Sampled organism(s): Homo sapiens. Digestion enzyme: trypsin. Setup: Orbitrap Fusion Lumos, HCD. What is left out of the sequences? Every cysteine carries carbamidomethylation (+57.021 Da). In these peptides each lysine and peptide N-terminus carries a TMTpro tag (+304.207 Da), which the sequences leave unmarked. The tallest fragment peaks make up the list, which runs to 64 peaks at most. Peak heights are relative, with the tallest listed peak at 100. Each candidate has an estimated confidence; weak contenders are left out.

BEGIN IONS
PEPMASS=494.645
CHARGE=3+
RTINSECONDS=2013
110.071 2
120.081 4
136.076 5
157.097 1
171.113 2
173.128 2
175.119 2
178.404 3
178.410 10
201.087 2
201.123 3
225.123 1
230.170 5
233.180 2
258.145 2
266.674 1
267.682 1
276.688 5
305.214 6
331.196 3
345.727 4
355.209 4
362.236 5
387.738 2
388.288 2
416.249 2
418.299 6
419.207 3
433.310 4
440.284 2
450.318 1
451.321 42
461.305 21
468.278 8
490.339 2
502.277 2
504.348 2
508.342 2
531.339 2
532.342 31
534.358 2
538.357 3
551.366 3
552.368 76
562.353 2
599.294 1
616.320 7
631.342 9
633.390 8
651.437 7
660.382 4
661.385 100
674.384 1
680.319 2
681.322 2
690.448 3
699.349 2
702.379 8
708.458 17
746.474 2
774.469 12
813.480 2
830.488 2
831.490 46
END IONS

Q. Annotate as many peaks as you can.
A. y1 at 451.321; y2 at 552.368; y2(2+) at 276.688; y3 at 651.437; y4 at 708.458; b1 at 362.236; b2 at 461.305; b3 at 532.342; b4 at 661.385; b5 at 774.469; b6 at 831.490; y2-H2O at 534.358; y2-H2O(2+) at 267.682; y4-H2O at 690.448; y4-H2O(2+) at 345.727; b6-H2O at 813.480; a2 at 433.310; a3 at 504.348; a4 at 633.390; a5 at 746.474; int(GV) at 157.097; int(VA) at 171.113; int(VT-CO) at 173.128; int(AE) at 201.087; int(VT) at 201.123; int(GVT) at 258.145; cleaved tag at 305.214

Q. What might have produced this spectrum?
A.
1) GVAELGVTK, 99%

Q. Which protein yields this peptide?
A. Protein FAM32A (FAM32A, Q9Y421), residues 16 to 24.

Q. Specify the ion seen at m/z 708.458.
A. m/z 708.458 represents y4, namely the last 4 residues (GVTK), charge 1+.

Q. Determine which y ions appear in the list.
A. y1, y2, y3 and y4.

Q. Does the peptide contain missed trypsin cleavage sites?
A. No, none.